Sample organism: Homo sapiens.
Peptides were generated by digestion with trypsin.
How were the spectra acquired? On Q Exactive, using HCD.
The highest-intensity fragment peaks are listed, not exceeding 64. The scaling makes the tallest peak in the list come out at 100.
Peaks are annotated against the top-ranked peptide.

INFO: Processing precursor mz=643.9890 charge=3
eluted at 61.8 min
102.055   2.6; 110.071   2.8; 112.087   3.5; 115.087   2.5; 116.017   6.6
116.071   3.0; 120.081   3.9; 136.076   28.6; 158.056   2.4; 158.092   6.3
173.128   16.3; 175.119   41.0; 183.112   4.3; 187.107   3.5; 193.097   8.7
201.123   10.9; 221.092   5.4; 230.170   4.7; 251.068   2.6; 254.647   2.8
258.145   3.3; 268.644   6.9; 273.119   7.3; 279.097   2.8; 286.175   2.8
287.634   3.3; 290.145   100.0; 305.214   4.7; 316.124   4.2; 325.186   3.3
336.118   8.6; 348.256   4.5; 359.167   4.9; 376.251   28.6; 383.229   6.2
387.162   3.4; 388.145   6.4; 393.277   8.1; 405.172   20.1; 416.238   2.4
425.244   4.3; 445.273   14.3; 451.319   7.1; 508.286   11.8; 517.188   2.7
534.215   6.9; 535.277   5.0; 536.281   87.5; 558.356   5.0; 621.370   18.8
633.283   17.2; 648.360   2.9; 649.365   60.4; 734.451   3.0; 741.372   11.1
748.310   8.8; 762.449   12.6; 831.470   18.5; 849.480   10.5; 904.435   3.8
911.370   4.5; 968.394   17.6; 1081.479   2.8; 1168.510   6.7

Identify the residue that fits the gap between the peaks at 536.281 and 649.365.
It works out to 113.084, which fits leucine or isoleucine (L/I) (residue mass 113.084).

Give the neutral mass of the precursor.
1928.945 Da; that is (m/z − 1.00728) times 3.

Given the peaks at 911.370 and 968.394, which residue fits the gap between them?
The interval measures 57.024 and matches glycine (G), residue mass 57.021.

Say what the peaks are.
y1 +R 175.119; y2 +D 290.145; y3 +N[+0.9840] 405.172; y4 +E 534.215; y5 +V 633.283; y6 +D 748.310; y7 +Y 911.370; y8 +G 968.394; y9 +L 1081.479; y10 +S 1168.510; b1 +[+304.2071]-A 376.251; b2 +C[+57.0215] 536.281; b3 +L 649.365; b4 +I 762.449; b5 +S 849.480; y1-NH3 158.092; y2-NH3 273.119; y3-H2O 387.162; y3-NH3 388.145; y4-NH3 517.188; b5-H2O 831.470; a1 348.256; a2 508.286; a3 621.370; a4 734.451; int IS-CO 173.128; int IS-H2O 183.112; int GY-CO 193.097; int IS 201.123; int GY 221.092; int SLG 258.145; int YD 279.097; int GYD 336.118; imm E 102.055; imm R-NH3 112.087; imm Y 136.076; whole tag 305.214

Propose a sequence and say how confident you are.
* [+304.2071]-AC[+57.0215]LISLGYDVEN[+0.9840]DR (0.99)

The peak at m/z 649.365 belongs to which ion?
mz=649.365; ion=b3; description=the first 3 residues (ACL), charge 1+